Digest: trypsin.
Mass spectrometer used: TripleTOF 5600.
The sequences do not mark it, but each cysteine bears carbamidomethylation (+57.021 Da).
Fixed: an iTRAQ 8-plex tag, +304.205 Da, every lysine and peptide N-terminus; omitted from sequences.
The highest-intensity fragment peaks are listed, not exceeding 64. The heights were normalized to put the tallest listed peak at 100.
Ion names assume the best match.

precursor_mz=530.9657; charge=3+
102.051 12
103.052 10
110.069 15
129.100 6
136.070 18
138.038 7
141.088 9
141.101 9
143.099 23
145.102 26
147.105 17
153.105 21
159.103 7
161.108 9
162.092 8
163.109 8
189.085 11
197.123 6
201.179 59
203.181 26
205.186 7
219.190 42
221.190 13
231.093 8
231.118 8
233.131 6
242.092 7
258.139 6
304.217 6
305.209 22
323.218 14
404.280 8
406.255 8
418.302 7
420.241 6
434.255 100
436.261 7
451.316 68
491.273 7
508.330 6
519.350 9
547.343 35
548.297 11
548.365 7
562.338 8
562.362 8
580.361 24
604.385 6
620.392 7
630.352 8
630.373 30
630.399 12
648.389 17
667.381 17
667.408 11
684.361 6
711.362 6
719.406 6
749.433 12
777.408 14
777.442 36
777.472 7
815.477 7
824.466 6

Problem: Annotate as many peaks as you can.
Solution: 451.32 y1, 580.36 y2, 667.38 y3, 434.26 b1, 547.34 b2, 648.39 b3, 777.44 b4, 630.37 b3-H2O, 406.26 a1, 519.35 a2, 620.39 a3, 749.43 a4

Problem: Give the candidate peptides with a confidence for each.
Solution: ELTEFSEK (confidence 0.99)

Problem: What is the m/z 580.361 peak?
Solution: m/z 580.361 is due to y2, that is, the last 2 residues (EK), charge 1+.

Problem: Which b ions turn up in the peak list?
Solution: b1, b2, b3 and b4.

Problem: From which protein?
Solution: WIT1/2 N-terminal helical bundle domain-containing protein (Ahy_B03g067677, A0A445A7H2), residues 521 to 528.